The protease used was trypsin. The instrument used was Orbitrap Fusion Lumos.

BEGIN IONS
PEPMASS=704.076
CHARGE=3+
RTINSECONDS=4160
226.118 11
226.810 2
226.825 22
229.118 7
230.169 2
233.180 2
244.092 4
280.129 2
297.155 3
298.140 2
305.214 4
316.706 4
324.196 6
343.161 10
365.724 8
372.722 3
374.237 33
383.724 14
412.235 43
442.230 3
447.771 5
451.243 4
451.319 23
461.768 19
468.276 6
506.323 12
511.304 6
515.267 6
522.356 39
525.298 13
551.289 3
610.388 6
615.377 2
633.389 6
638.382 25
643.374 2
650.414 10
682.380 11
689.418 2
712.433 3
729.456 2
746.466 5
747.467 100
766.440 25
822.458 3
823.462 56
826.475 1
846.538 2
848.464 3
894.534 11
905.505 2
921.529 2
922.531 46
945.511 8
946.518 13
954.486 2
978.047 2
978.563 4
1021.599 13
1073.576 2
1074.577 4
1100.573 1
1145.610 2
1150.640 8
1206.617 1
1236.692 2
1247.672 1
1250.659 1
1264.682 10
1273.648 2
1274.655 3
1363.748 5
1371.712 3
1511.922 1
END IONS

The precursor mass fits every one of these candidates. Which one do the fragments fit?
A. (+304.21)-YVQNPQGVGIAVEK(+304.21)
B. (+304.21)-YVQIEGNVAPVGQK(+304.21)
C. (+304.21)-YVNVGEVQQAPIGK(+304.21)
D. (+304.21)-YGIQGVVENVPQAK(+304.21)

The answer is D.

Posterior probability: 99%
Identified fragments: 226.12: int. PQ, 229.12: int. VE, 244.09: int. EN, 297.16: int. PQA, 305.21: whole tag, 343.16: int. VEN, 365.72: y4-NH3 2+, 374.24: y4 2+, 442.23: int. VVEN, 451.32: y1, 468.28: b1, 522.36: y2, 525.30: b2, 610.39: a3, 633.39: y3-NH3, 638.38: b3, 650.41: y3, 729.46: y4-H2O, 747.47: y4, 766.44: b4, 823.46: b5, 846.54: y5, 894.53: a6, 905.51: b6-NH3, 922.53: b6, 1021.60: b7, 1150.64: b8, 1236.69: a9, 1264.68: b9, 1363.75: b10